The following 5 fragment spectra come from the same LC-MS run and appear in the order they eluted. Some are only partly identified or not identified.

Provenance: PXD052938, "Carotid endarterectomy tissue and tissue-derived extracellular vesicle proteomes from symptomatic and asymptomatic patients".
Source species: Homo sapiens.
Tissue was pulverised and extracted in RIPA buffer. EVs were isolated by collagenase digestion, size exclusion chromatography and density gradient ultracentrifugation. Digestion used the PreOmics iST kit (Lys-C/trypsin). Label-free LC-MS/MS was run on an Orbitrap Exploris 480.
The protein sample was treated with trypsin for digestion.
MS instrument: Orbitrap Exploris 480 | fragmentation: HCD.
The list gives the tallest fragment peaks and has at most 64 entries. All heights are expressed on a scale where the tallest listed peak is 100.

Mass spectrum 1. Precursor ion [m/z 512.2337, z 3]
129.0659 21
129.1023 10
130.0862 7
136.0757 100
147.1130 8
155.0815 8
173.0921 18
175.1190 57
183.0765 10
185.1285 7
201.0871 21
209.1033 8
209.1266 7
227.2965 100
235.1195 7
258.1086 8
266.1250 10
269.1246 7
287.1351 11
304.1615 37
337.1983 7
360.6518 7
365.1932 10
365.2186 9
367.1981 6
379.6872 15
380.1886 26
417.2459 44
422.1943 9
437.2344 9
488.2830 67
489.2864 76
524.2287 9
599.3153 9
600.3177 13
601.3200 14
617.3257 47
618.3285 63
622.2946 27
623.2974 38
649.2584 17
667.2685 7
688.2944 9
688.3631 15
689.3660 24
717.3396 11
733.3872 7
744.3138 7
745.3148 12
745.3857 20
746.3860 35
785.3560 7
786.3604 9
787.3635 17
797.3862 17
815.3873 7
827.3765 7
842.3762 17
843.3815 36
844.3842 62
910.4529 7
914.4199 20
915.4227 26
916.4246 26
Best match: HPESN(deam)TAGM(ox)DIFAK
Certainty: 0.50
Runners-up: another sequence or form (confidence 0.50)
Ion assignments: 129.1023: y1-H2O, 130.0862: y1-NH3, 147.1130: y1, 235.1195: b2, 360.6518: b7-H2O++, 365.2186: y3, 649.2584: b6-H2O, 667.2685: b6, 733.3872: y7-CH4SO, 797.3862: y7

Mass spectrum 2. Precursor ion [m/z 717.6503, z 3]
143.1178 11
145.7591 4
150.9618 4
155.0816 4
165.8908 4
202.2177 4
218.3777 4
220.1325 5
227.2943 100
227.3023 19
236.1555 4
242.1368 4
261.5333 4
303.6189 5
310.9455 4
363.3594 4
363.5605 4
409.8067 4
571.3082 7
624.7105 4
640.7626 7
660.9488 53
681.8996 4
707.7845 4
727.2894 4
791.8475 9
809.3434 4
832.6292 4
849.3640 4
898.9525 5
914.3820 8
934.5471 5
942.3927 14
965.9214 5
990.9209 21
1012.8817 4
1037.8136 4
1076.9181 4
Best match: GIPGEDGYRGYP(ox)GDEGGPGER
Certainty: 0.20
Runners-up: GIPGEDGYRGYPGDEGGP(ox)GER (confidence 0.15); another sequence or form (confidence 0.65)
Too few site-determining ions to place the modification firmly.
Ion assignments, assuming the first: 143.1178: a2, 660.9488: y19+++, 791.8475: y15++, 849.3640: y16++, 942.3927: y18++, 990.9209: y19++

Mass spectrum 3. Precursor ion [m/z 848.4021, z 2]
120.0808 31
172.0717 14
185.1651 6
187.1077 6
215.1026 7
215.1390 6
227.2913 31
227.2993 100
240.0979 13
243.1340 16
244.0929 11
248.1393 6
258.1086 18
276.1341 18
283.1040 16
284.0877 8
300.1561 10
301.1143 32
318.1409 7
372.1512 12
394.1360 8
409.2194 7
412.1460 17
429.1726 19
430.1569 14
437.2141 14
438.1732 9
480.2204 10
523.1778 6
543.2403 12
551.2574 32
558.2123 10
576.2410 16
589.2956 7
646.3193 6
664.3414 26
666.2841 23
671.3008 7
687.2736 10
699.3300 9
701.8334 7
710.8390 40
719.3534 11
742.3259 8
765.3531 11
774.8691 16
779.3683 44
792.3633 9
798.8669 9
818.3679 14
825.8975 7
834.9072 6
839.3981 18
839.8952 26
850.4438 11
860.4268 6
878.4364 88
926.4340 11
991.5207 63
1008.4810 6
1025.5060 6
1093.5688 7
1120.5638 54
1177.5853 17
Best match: no peptide assigned

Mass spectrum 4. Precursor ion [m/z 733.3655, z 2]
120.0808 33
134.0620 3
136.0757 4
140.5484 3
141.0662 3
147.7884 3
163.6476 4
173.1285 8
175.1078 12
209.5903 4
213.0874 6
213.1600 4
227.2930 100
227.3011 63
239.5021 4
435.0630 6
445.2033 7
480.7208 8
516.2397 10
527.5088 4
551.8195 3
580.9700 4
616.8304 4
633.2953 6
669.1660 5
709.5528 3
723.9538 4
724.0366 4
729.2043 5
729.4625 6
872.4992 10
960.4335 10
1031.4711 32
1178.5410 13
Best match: LLEM(ox)EEQAAFLVG
Certainty: 0.90
Intensity explained: 25%
Cleavage: one end was not made by the enzyme
Ion assignments: 120.0808: F immonium, 175.1078: y2, 960.4335: b8, 1031.4711: b9, 1178.5410: b10

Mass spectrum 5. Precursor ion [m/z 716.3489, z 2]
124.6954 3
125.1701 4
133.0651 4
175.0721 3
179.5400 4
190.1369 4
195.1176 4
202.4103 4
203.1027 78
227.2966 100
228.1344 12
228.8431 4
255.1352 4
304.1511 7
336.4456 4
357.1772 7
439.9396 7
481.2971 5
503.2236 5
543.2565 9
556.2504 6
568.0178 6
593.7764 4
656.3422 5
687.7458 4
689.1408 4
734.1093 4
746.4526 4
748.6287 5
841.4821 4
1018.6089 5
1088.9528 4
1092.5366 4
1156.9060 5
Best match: NLEWIAGGTWTPS
Certainty: 0.99
Intensity explained: 35%
Cleavage: one end was not made by the enzyme
Ion assignments: 203.1027: y2, 228.1344: b2, 304.1511: y3, 357.1772: b3, 543.2565: b4, 656.3422: b5